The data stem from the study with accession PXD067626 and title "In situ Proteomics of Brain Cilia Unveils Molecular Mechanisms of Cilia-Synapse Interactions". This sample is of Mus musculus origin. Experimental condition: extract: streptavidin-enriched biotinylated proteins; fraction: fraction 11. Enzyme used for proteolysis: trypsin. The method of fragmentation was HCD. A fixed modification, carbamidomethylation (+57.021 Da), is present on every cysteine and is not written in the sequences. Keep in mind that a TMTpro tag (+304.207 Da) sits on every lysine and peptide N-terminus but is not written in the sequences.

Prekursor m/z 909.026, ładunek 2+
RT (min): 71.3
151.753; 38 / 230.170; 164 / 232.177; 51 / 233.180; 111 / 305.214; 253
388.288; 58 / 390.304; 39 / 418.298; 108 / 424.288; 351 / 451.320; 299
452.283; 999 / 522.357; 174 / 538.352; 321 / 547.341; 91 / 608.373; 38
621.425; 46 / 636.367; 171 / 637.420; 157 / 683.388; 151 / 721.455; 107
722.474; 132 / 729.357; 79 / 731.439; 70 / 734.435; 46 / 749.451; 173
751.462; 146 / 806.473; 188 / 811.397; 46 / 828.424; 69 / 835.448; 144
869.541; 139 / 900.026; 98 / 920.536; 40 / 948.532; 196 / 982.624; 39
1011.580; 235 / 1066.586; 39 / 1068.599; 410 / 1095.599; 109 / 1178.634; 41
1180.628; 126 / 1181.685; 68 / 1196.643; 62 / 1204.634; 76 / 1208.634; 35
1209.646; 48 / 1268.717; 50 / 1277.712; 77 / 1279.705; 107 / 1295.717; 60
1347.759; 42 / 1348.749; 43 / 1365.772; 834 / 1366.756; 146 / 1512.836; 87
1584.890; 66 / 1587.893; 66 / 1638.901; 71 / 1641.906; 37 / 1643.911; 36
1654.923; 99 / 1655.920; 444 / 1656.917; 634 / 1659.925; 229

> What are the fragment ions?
{"y1": 451.320, "y2": 538.352, "y3": 637.420, "y4": 751.462, "y6": 1011.580, "y7": 1068.599, "y8": 1181.685, "y9": 1268.717, "y10": 1365.772, "y10(2+)": 683.388, "b1": 452.283, "b3": 636.367, "b4": 749.451, "b5": 806.473, "b7": 1066.586, "b8": 1180.628, "b9": 1279.705, "y4-NH3": 734.435, "y10-H2O": 1347.759, "b4-H2O": 731.439, "a1": 424.288, "a3": 608.373, "a4": 721.455, "parent-H2O(2+)": 900.026, "whole tag": 305.214}

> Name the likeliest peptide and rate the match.
FPSLGPYNVSK - 0.99

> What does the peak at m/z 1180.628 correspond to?
The ion b8 accounts for m/z 1180.628: the first 8 residues (FPSLGPYN), charge 1+.

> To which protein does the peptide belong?
Dehydrogenase/reductase SDR family member 4 (Dhrs4, Q99LB2), residues 177 to 187.